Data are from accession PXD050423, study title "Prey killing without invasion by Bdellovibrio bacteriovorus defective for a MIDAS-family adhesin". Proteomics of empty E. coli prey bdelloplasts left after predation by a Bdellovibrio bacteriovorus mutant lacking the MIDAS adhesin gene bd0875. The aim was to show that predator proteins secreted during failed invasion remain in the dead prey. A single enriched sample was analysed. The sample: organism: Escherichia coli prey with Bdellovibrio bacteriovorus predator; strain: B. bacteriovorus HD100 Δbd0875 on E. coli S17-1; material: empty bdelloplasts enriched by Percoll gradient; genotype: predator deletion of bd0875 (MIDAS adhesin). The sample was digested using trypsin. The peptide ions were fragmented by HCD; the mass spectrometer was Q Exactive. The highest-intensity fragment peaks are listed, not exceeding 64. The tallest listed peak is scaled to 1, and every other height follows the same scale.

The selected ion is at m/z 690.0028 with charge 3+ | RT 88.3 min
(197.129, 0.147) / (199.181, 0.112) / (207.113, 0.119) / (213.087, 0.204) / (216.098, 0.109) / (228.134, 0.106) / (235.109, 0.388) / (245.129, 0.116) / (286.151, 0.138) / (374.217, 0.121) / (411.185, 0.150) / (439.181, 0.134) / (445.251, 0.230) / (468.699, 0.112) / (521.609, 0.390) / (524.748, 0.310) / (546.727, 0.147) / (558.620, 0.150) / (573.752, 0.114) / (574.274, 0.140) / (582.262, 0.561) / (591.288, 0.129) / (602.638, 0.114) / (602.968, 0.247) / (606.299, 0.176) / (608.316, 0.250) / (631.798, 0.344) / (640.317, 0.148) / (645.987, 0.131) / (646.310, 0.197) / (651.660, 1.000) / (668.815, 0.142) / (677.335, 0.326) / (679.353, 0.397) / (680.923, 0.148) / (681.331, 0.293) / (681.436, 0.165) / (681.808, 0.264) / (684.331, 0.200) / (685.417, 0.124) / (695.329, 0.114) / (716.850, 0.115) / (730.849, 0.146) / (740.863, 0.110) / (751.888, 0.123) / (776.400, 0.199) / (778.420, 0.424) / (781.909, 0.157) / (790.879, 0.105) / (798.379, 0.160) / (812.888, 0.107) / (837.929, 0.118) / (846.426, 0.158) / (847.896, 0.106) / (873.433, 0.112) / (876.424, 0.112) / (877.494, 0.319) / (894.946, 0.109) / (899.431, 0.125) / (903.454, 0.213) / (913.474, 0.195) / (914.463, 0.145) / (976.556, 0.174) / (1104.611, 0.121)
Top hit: no peptide assigned
Neutral mass: 2066.987 Da